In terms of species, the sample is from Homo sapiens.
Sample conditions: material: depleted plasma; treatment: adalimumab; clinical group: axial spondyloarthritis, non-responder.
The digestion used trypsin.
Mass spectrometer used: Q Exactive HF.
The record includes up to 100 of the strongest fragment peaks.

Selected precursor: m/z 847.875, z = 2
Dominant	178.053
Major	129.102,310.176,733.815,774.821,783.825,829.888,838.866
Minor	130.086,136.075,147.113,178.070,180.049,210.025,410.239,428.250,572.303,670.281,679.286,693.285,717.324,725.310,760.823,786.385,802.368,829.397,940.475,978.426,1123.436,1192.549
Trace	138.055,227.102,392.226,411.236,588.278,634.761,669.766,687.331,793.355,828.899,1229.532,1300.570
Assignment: no reliable match